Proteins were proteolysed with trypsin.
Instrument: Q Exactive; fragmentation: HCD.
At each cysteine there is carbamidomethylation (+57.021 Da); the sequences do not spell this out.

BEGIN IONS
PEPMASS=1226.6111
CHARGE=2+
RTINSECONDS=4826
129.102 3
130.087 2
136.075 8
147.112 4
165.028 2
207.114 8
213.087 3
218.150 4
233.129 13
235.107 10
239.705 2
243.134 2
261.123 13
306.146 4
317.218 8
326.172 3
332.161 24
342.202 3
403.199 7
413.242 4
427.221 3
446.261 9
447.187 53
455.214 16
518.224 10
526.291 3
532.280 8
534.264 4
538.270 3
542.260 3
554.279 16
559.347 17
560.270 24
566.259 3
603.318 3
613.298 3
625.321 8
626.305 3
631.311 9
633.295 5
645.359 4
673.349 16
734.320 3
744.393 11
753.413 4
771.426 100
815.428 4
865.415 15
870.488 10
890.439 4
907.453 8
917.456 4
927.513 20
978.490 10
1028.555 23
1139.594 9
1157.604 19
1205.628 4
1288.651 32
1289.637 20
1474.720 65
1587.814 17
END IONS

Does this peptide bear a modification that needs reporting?
Nope.

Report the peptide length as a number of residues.
Residues: 22.

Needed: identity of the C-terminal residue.
K = lysine.

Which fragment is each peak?
147.11 y1
218.15 y2
317.22 y3
446.26 y4
559.35 y5
771.43 y7
870.49 y8
927.51 y9
1028.56 y10
1157.60 y11
1288.65 y12
1474.72 y13
1587.81 y14
235.11 b2
306.15 b3
403.20 b4
566.26 b5
865.42 b8
978.49 b9
129.10 y1-H2O
130.09 y1-NH3
753.41 y7-H2O
1139.59 y11-H2O
734.32 b7-H2O
207.11 a2
213.09 int. PD
233.13 int. PY-CO
243.13 int. LE
261.12 int. PY
326.17 int. PDL
332.16 int. YAP
342.20 int. DLI
413.24 int. ADLI
447.19 int. PYAD
455.21 int. PDLE
554.28 int. PDLEV
560.27 int. PYADL
625.32 int. PDLEVA
136.08 Imm-Y

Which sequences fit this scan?
AYAPYADLIWMETGVPDLEVAK [99%]

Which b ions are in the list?
b2, b3, b4, b5, b8 and b9.

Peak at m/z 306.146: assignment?
m/z 306.146 is b3: the first 3 residues (AYA), charge 1+.